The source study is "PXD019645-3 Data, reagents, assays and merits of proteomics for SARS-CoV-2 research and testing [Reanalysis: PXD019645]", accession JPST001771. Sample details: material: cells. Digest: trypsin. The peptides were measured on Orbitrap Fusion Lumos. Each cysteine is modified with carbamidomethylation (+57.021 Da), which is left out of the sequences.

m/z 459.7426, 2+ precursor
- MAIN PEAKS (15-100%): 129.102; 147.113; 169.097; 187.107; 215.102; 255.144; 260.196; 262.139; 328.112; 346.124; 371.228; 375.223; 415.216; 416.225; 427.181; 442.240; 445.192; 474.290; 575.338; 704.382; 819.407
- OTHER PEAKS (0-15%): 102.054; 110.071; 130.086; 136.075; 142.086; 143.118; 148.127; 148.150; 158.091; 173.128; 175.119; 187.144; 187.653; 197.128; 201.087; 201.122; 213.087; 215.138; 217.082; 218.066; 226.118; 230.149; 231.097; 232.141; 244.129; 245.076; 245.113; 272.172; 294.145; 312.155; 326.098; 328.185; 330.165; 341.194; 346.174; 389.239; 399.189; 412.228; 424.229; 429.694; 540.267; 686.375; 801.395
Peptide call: VDETVLDK
Match probability: 0.99
Other candidates: none found
Mods: none | Calculated monoisotopic mass: 917.4706 Da | Error: +0.1 ppm | Matched intensity: 68% | Cleavages seen: 7 of 7 | Observed mass: 917.471 Da | Stretches of unproven order: none
Ion assignments:
y1 +K: 147.113
y2 +D: 262.139
y3 +L: 375.223
y4 +V: 474.290
y5 +T: 575.338
y6 +E: 704.382
y7 +D: 819.407
b2 +VD: 215.102
b4 +ET: 445.192
y1-H2O: 129.102
y1-NH3: 130.086
y2-H2O: 244.129
y2-NH3: 245.113
y6-H2O: 686.375
y7-H2O: 801.395
b4-H2O: 427.181
a2: 187.107
int. TV-CO: 173.128
int. TV: 201.122
int. ET-H2O: 213.087
int. DE-CO: 217.082
int. ET: 231.097
int. DE: 245.076
int. ETV-H2O: 312.155
int. DET-H2O: 328.112
int. VLD: 328.185
int. ETV: 330.165
int. DET: 346.124
immonium E: 102.054